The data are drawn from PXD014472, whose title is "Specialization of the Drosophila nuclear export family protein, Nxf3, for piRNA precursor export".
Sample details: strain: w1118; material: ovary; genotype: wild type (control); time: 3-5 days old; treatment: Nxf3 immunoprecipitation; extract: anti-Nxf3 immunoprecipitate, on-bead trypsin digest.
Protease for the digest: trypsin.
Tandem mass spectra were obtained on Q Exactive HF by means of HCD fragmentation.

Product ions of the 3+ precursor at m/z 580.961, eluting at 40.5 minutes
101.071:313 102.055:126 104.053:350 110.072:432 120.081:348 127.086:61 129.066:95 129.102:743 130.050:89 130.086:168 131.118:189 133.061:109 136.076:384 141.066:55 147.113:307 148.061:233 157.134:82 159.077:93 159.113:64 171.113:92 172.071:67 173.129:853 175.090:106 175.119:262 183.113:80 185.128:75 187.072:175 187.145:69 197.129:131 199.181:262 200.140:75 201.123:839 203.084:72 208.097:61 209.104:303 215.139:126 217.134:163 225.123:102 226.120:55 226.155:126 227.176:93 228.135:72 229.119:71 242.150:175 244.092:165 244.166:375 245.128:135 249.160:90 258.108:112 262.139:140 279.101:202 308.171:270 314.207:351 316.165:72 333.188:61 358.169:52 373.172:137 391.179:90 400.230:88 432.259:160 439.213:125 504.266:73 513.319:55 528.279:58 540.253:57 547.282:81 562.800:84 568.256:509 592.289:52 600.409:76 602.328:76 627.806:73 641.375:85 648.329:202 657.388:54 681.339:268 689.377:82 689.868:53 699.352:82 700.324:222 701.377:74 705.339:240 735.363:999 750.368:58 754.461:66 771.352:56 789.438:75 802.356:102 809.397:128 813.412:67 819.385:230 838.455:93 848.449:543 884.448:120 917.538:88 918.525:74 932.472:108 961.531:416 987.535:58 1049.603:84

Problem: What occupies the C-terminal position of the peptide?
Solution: Lysine [K].

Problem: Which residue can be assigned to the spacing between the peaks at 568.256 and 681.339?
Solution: Taking the difference yields 113.083, in agreement with leucine or isoleucine (L/I), residue mass 113.084.

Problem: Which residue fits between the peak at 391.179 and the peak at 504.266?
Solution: A difference of 113.087 is observed; it matches leucine or isoleucine (L/I), residue mass 113.084.

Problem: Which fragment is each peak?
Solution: 147.113 = y1; 262.139 = y2; 391.179 = y3; 504.266 = y4; 705.339 = y7; 819.385 = y8; 932.472 = y9; 209.104 = b2; 308.171 = b3; 439.213 = b4; 568.256 = b5; 681.339 = b6; 809.397 = b7; 547.282 = b10^2+; 129.102 = y1-H2O; 130.086 = y1-NH3; 373.172 = y3-H2O; 802.356 = y8-NH3; 101.071 = imm Q; 102.055 = imm E; 104.053 = imm M; 110.072 = imm H

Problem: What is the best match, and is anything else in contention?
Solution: AHVMEIQLNGGSIEDK, 99%

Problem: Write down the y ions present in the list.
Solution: y1, y2, y3, y4, y7, y8 and y9.

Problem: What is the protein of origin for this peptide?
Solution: Large ribosomal subunit protein uL3 (RpL3, O16797), residues 178 to 193 (other genes whose proteins hold it: 2).